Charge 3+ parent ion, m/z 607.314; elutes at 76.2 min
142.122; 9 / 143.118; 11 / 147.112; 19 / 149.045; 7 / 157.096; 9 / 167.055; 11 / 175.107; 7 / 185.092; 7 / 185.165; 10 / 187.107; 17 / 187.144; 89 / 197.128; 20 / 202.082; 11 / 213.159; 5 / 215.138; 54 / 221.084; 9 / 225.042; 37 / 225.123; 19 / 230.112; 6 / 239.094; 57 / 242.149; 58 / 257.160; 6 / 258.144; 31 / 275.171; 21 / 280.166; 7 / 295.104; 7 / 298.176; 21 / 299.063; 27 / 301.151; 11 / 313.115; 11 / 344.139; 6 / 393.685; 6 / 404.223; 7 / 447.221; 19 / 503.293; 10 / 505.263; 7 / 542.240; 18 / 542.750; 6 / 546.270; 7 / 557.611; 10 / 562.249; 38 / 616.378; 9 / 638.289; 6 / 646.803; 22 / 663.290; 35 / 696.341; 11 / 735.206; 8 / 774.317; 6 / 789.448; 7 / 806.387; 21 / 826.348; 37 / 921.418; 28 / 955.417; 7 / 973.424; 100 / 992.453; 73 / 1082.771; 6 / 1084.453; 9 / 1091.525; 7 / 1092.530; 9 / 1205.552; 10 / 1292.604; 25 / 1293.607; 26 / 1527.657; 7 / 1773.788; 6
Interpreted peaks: 147.112 y1, 187.144 a2, 197.128 b2-H2O, 215.138 b2, 258.144 y2-H2O, 298.176 b3-H2O, 301.151 VSN internal, 505.263 y4, 546.270 y9^2+, 638.289 y11-NH3^2+, 646.803 y11^2+, 696.341 y12^2+, 806.387 y6, 921.418 y7, 992.453 y8, 1091.525 y9, 1092.530 y9 13C, 1205.552 y10, 1292.604 y11, 1293.607 y11 13C
Proposed sequence: LTTLVSNVADK(+58.01)DTQEK
Est. probability: 70%
Competing matches: something else (prob. 30%)

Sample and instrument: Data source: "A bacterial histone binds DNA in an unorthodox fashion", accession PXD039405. Conditions of this sample: organism: Bdellovibrio bacteriovorus; material: cells; extract: whole cell extract; method: Q Exactive, HCD, 120 min gradient. Enzyme: trypsin. MS/MS fragmentation: HCD.